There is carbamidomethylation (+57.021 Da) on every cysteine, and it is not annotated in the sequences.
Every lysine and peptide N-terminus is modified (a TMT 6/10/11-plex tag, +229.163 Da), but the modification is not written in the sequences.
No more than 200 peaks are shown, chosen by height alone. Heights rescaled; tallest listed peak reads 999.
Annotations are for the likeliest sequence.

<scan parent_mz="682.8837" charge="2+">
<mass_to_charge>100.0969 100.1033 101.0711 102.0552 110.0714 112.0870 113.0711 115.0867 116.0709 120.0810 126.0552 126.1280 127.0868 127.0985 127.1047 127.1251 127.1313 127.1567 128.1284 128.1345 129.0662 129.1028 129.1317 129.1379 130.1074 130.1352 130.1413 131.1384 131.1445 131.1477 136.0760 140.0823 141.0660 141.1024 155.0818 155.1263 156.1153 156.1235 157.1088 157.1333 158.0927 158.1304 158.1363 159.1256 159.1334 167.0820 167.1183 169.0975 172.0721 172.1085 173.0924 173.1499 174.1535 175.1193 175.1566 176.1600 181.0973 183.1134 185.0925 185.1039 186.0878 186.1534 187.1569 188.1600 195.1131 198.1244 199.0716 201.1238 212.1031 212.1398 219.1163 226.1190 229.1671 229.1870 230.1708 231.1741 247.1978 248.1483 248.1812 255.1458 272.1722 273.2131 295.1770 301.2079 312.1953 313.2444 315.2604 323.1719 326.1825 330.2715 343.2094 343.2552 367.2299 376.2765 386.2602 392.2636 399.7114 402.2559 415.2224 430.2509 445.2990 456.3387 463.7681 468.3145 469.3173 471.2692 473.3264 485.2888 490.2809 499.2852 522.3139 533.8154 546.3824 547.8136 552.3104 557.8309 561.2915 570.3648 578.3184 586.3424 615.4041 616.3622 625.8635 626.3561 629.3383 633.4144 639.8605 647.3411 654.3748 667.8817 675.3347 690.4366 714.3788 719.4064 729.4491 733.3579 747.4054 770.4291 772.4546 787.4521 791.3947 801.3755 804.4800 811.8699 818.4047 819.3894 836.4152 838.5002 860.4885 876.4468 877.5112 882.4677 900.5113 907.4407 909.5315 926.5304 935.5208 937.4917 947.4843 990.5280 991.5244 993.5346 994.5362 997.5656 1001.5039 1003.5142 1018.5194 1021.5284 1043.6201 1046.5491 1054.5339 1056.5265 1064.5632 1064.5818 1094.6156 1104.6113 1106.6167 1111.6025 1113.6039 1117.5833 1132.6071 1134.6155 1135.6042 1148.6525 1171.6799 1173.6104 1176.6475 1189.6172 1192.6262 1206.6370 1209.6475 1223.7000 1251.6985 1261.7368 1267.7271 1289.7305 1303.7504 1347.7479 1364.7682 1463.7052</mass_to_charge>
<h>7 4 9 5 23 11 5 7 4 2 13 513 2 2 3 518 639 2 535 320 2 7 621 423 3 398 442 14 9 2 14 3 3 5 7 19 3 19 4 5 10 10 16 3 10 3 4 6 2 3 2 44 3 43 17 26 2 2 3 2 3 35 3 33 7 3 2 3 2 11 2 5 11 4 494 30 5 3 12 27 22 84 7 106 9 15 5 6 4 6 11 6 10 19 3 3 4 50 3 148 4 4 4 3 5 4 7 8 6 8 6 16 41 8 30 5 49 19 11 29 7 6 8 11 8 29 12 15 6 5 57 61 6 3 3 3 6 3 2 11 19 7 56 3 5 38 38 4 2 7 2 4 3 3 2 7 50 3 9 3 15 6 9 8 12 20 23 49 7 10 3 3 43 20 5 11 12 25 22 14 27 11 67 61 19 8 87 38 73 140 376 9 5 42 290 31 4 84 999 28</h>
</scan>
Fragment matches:
mz,ion
546.3824,y3
633.4144,y4
690.4366,y5
804.4800,y6
935.5208,y7
1064.5632,y8
301.2079,b1
430.2509,b2
561.2915,b3
675.3347,b4
819.3894,b6
1176.6475,b7
1289.7305,b8
615.4041,y4-H2O
787.4521,y6-NH3
1046.5491,y8-H2O
801.3755,b6-H2O
273.2131,a1
402.2559,a2
647.3411,a4
791.3947,a6
1148.6525,a7
1261.7368,a8
1364.7682,parent
616.3622,int. NGSK
102.0552,immonium E
230.1708,whole tag
126.1280,reporter
127.1251,reporter
127.1313,reporter
128.1284,reporter
128.1345,reporter
129.1317,reporter
129.1379,reporter
130.1352,reporter
130.1413,reporter
131.1384,reporter
131.1445,reporter
131.1477,reporter
231.1741,whole tag 13C
Interpretation: AEMNGSKLG
Chance of being right: 99%
PTMs: only the fixed ones | Elemental formula: C52[13C]8H103N13[15N]2O18S | Error: -0.5 ppm | Intensity explained: 74% | Cleavages seen: 8 of 8 | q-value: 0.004 | Protein match: Epithelial cell adhesion molecule (EPCAM, P16422) | Protein's organism: Homo sapiens | Measured neutral mass: 1363.753 Da | Order not fixed by the main ion series: none

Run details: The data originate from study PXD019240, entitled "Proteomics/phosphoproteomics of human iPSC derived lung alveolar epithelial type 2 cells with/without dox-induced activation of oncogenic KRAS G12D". The sample comes from Homo sapiens. Experimental condition: strain: iPSC line with NKX2-1 GFP and SFTPC tdTomato reporters; material: iPSC-derived alveolar epithelial type 2 cells; genotype: doxycycline-inducible KRAS G12D in AAVS1; extract: whole proteome; tmt mix: doxycycline vs vehicle. Proteins were digested with trypsin. The data come from Q Exactive HF-X. Fragment m/z values are singly charged equivalents where a charge could be assigned, and as recorded otherwise.